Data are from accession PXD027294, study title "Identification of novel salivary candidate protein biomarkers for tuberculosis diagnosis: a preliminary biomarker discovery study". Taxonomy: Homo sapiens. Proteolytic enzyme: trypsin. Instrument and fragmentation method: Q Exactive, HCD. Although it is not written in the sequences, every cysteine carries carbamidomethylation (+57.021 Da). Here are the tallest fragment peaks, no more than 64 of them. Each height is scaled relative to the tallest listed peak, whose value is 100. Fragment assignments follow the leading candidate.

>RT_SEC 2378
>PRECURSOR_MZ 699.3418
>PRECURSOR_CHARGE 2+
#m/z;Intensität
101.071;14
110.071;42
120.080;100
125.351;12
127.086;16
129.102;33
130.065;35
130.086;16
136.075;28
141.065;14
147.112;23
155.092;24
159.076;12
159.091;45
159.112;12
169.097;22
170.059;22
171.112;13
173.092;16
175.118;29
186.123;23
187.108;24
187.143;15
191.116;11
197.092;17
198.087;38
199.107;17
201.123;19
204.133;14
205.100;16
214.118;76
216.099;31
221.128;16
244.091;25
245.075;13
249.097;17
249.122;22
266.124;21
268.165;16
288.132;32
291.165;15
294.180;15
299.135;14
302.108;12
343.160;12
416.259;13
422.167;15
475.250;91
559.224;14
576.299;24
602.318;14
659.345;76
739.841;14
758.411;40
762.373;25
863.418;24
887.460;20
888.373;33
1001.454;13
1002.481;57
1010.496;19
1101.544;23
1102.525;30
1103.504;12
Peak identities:
147.112,y(1)
204.133,y(2)
291.165,y(3)
475.250,y(5)
576.299,y(6)
762.373,y(7)
863.418,y(8)
1010.496,y(9)
159.076,b(2)
216.099,b(3)
129.102,y(1)-H2O
130.086,y(1)-NH3
186.123,y(2)-H2O
187.108,y(2)-NH3
141.065,b(2)-H2O
198.087,b(3)-H2O
1002.481,b(10)-H2O
120.080,Imm-F
159.091,Imm-W
Putative peptide: ASGATFTWTPSSGK
Confidence in the match: 99%
Calculated mass: 1396.6623 Da | Matched intensity: 39% | Bond coverage: 10 of 13 | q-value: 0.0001 | Measured neutral mass: 1396.669 Da | Cleavage: one end was not made by the enzyme | Residues whose order the peaks leave open: A1-S2, A4-T5, P10-S11